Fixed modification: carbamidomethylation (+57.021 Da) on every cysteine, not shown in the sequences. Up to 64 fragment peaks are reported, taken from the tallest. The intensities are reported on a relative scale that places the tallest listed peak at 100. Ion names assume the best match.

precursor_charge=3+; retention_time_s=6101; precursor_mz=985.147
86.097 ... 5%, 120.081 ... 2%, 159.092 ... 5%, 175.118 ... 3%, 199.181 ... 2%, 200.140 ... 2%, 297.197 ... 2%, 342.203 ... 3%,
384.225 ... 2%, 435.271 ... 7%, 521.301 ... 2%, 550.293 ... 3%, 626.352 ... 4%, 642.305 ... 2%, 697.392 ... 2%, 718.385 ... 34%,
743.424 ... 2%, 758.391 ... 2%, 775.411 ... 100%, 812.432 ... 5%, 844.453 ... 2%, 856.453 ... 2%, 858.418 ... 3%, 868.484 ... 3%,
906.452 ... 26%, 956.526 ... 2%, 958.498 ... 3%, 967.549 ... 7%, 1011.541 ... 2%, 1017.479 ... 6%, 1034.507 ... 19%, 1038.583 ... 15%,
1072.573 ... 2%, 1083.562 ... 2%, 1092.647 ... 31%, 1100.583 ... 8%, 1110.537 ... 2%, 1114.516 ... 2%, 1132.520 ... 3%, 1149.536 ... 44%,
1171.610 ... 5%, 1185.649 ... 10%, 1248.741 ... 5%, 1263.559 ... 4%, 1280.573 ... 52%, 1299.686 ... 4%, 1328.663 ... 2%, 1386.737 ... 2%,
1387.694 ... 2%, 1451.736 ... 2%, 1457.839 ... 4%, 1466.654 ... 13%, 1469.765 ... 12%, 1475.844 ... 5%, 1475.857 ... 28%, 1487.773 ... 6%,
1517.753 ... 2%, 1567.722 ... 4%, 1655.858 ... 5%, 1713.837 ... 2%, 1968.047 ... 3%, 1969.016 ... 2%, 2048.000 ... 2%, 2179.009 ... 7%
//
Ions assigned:
175.118  y1 +R
435.271  y3 +FI
550.293  y4 +D
718.385  y6 +PA
775.411  y7 +G
906.452  y8 +M
1034.507  y9 +Q
1149.536  y10 +D
1280.573  y11 +M
1466.654  y12 +W
1567.722  y13 +T
342.203  b3 +ILD
868.484  b8
967.549  b9 +V
1038.583  b10 +A
1185.649  b11 +F
1299.686  b12 +N
1386.737  b13 +S
1487.773  b14 +T
2048.000  b18
2179.009  b19 +M
758.391  y7-NH3
1017.479  y9-NH3
1132.520  y10-NH3
1263.559  y11-NH3
1469.765  b14-H2O
1655.858  b15-H2O
199.181  a2
200.140  int. AK
626.352  int. PAKTEV
86.097  Imm-L/I
120.081  Imm-F
159.092  Imm-W
Ranking:
- ILDPAKTEVAFNSTWMDQMGPADFIR 99%
Modified residues: none
Molecular formula: C132H201N33O40S2
Theoretical neutral mass: 2952.4150 Da
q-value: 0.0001
Source protein: Tyrosine--tRNA ligase (tyrS, Q3K5W9)
Protein's organism: Pseudomonas fluorescens

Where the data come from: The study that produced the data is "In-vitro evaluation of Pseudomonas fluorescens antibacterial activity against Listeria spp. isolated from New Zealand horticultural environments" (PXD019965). Sample species: Pseudomonas fluorescens. Sample details: material: cells; medium: BHI broth; time: 24 h growth; extract: whole-cell lysate, tryptic digest. Protein cleavage by trypsin. The instrument used was TripleTOF 6600.